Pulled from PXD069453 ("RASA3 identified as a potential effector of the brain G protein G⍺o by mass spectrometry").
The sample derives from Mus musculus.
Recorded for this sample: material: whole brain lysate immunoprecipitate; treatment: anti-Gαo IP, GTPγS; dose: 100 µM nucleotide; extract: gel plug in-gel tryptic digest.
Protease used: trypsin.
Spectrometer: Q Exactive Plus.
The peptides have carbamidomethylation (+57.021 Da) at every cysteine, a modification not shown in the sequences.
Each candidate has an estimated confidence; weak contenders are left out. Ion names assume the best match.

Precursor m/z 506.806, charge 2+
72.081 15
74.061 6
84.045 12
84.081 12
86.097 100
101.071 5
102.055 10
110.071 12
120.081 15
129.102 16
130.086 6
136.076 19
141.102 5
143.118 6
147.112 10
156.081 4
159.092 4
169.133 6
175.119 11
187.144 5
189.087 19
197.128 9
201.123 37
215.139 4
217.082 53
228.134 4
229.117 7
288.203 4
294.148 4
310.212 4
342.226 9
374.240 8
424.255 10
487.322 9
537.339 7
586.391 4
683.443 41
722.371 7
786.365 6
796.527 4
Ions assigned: 147.112 y1 +K | 374.240 y3 +NL | 487.322 y4 +I | 586.391 y5 +V | 683.443 y6 +P | 342.226 y6^2 | 796.527 y7 +I | 217.082 b2 +SE | 129.102 y1-18 | 130.086 y1-17 | 189.087 a2 | 169.133 int PV-28 | 197.128 int PV | 228.134 int IN | 310.212 int IPV | 424.255 int PVIN | 537.339 int PVINL | 72.081 imm(V) | 84.045 imm(E-18) | 84.081 imm(K-17) | 86.097 imm(L/I) | 102.055 imm(E)
Proposed sequence: SEIPVINLK (99%)
Elemental formula: C46H81N11O14 | Calculated monoisotopic mass: 1011.5964 Da | Explained intensity: 70% | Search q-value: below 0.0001 | From protein: Reticulon-3 (Rtn3, Q9ES97) | Organism: Mus musculus | Order not fixed by the main ion series: S1-E2, N7-L8